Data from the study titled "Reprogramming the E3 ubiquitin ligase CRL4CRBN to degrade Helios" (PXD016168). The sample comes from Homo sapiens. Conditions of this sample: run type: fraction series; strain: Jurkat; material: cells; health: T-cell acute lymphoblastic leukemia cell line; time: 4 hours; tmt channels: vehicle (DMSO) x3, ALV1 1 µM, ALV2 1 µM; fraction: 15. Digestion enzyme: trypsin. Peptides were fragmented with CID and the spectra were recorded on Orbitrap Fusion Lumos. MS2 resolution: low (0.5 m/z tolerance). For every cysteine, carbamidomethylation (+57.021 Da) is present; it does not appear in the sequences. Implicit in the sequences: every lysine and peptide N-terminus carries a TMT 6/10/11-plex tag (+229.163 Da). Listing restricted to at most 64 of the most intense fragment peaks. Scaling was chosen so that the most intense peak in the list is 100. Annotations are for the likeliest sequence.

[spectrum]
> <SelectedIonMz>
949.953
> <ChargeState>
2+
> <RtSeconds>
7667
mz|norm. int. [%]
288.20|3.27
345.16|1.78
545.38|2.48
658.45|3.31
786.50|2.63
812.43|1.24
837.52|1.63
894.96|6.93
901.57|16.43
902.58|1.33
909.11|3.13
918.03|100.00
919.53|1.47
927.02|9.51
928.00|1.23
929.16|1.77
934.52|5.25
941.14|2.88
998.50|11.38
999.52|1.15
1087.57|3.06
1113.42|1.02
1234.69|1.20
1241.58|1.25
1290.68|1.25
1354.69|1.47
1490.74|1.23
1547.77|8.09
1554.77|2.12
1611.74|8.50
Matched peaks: 901.57 -> b6; 998.50 -> y8; 1611.74 -> b12; 658.45 -> b4; 288.20 -> y2; 1087.57 -> b8; 941.14 -> prec-H2O^2; 786.50 -> b5; 545.38 -> b3; 1554.77 -> y13; 1354.69 -> y11; 902.58 -> b6 M+1; 1241.58 -> y10; 812.43 -> y6; 1234.69 -> b9; 999.52 -> y8 M+1
Candidates: {"DSLLQDGEFS(+27.99)M(+15.99)DLR": "85%"}
Molecular formula: C77[13C]4H128N19[15N]O30S | Calculated monoisotopic mass: 1897.8930 Da | Matched intensity: 31% | Bond coverage: 8 of 13 | Protein match: Profilin-1 (PFN1, P07737) | Species: Homo sapiens | Observed mass: 1897.891 Da